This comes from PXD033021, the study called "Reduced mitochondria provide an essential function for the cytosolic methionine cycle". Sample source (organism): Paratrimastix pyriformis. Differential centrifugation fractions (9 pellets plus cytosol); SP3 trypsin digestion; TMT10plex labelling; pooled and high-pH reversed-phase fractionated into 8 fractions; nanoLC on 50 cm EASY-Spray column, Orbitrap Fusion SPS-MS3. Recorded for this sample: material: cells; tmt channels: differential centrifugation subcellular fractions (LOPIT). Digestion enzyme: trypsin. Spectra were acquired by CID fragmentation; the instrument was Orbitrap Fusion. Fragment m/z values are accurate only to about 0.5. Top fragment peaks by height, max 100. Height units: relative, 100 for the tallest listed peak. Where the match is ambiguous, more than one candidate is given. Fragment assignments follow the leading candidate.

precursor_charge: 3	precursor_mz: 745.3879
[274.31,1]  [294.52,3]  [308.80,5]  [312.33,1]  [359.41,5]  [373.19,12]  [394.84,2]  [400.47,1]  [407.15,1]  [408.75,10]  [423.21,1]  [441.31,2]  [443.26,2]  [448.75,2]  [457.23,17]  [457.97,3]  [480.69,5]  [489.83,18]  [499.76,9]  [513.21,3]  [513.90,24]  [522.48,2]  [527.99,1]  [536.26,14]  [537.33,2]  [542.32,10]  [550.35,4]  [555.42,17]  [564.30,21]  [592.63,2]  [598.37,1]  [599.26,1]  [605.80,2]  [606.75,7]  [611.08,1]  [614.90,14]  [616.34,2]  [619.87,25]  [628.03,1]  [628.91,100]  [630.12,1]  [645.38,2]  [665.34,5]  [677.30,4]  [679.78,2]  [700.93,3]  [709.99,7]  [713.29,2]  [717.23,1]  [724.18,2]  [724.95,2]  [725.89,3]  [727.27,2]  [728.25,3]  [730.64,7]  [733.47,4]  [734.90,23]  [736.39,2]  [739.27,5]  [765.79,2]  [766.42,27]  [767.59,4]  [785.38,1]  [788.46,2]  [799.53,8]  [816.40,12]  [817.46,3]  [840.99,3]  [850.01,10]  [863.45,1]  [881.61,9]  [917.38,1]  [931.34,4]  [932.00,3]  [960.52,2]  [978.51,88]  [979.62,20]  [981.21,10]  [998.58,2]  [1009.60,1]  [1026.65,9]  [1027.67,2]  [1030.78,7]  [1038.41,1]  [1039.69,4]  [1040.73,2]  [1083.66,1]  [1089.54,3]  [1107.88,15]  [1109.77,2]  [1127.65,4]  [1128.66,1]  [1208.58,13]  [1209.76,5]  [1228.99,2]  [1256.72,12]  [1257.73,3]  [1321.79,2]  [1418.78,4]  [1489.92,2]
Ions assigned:
| m/z | ion |
|---|---|
| 373.19 | y3 |
| 536.26 | y4 |
| 665.34 | y5 |
| 766.42 | y6 |
| 881.61 | y7 |
| 978.51 | y8 |
| 489.83 | y8²⁺ |
| 1208.58 | y10 |
| 1418.78 | y12 |
| 709.99 | y12²⁺ |
| 1489.92 | y13 |
| 616.34 | b3 |
| 308.80 | b3²⁺ |
| 816.40 | b5 |
| 408.75 | b5²⁺ |
| 457.23 | b6²⁺ |
| 1026.65 | b7 |
| 513.90 | b7²⁺ |
| 1127.65 | b8 |
| 564.30 | b8²⁺ |
| 1256.72 | b9 |
| 628.91 | b9²⁺ |
| 677.30 | b10²⁺ |
| 734.90 | b11²⁺ |
| 850.01 | b13²⁺ |
| 981.21 | b15²⁺ |
| 1030.78 | b16²⁺ |
| 1089.54 | y9-H2O |
| 555.42 | b8-H2O²⁺ |
| 619.87 | b9-H2O²⁺ |
| 537.33 | y4 13C |
| 767.59 | y6 13C |
| 817.46 | b5 13C |
| 979.62 | y8 13C |
| 1027.67 | b7 13C |
| 1128.66 | b8 13C |
| 1209.76 | y10 13C |
| 1257.73 | b9 13C |
Peptide matches:
- (+229.16)-RTEEAPLTEPDTEYVVR	0.99
Theoretical neutral mass: 2233.1429 Da
Bonds covered: 14 of 16
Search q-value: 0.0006
Protein match: Coatomer subunit gamma (PAPYR_2264, A0ABQ8UPY7)
Taxon: Paratrimastix pyriformis